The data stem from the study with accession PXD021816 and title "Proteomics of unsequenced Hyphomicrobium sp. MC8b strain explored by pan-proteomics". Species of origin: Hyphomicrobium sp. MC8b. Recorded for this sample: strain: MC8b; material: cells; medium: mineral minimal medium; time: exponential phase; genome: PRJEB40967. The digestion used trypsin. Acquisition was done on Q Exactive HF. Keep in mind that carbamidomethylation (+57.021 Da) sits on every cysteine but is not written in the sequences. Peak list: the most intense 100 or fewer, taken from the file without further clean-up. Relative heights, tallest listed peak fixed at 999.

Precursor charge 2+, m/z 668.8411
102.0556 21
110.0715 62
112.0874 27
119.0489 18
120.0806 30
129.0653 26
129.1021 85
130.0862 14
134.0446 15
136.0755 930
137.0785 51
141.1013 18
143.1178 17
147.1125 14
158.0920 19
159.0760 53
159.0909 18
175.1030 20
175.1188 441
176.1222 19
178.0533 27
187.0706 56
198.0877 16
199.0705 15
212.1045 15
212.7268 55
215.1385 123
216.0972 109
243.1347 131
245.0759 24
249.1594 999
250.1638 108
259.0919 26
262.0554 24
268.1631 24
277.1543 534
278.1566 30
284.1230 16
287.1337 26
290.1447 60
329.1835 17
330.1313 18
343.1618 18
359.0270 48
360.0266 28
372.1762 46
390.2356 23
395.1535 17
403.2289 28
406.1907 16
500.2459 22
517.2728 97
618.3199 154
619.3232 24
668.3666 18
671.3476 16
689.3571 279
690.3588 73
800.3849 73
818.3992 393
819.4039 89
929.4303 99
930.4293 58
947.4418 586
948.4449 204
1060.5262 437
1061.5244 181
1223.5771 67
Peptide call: LYIEEATNIDR
Match probability: 99%
PTMs: none
Molecular formula: C58H93N15O21
Error: +0.5 ppm
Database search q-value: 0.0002
Assignments:
102.06  imm E
112.09  imm R-NH3
136.08  imm Y
137.08  imm Y iso1
158.09  y1-NH3
175.12  y1
176.12  y1 iso1
198.09  internal TN-H2O
215.14  internal IE-CO
216.10  internal TN
243.13  internal IE
249.16  a2
250.16  a2 iso1
259.09  internal EE
277.15  b2
278.16  b2 iso1
287.13  internal ATN
290.14  y2
329.18  internal TNI
330.13  internal EEA
343.16  internal NID
372.18  internal IEE
390.24  b3
403.23  y3
500.25  y4-NH3
517.27  y4
618.32  y5
619.32  y5 iso1
671.35  y6-H2O
689.36  y6
690.36  y6 iso1
800.38  y7-H2O
818.40  y7
819.40  y7 iso1
929.43  y8-H2O
930.43  y8-H2O iso1
947.44  y8
948.44  y8 iso1
1060.53  y9
1061.52  y9 iso1